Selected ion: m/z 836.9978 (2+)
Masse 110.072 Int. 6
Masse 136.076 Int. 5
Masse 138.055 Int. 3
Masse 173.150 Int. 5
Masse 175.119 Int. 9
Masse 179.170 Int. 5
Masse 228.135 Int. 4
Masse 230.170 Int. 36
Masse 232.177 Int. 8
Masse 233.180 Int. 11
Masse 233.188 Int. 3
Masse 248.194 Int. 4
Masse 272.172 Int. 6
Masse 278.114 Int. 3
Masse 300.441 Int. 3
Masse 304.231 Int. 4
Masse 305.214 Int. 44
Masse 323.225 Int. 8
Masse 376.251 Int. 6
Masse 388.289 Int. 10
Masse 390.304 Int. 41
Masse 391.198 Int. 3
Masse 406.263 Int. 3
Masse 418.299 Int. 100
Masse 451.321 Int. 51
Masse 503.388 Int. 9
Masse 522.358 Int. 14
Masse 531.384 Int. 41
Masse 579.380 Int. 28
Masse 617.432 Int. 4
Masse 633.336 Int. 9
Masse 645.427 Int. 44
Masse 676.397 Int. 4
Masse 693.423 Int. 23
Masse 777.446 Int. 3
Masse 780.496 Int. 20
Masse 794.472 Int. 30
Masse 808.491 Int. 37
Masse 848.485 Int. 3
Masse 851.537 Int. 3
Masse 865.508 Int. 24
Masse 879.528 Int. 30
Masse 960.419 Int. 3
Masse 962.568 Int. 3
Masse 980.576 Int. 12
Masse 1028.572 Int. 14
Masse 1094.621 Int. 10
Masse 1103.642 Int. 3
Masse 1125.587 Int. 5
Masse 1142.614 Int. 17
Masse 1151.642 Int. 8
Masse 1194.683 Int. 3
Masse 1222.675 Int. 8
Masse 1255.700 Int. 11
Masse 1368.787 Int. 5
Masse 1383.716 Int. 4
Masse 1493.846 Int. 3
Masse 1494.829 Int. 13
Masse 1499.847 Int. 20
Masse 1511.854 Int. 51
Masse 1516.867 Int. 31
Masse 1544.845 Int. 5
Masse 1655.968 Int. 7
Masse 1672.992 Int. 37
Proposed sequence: [TMTpro]-LINYATNGAK[TMTpro]
ID confidence: very high
Modifications: a TMTpro tag on the N-terminus and a TMTpro tag on K10 | Monoisotopic mass: 1671.9805 Da | Precursor mass error: +0.3 ppm | Matched intensity: 71% | Bond coverage: 9 of 9 | Species: Homo sapiens | Neutral mass: 1671.981 Da
Peak identities: 136.076 imm Y; 228.135 internal IN; 278.114 internal NY; 305.214 whole tag; 390.304 a1; 391.198 internal INY; 418.299 b1; 451.321 y1; 503.388 a2; 522.358 y2; 531.384 b2; 579.380 y3; 617.432 a3; 645.427 b3; 676.397 y4-NH3; 693.423 y4; 777.446 y5-NH3; 780.496 a4; 794.472 y5; 808.491 b4; 848.485 y6-NH3; 851.537 a5; 865.508 y6; 879.528 b5; 962.568 b6-H2O; 980.576 b6; 1028.572 y7; 1094.621 b7; 1125.587 y8-NH3; 1142.614 y8; 1151.642 b8; 1194.683 a9; 1222.675 b9; 1255.700 y9; 1672.992 prec

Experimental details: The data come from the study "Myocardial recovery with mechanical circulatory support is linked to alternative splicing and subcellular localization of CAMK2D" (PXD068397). The biological source of the sample is Homo sapiens. The sample was digested using trypsin. Spectra from Q Exactive HF-X. Charge deconvolution was applied to those fragments whose charge was readable.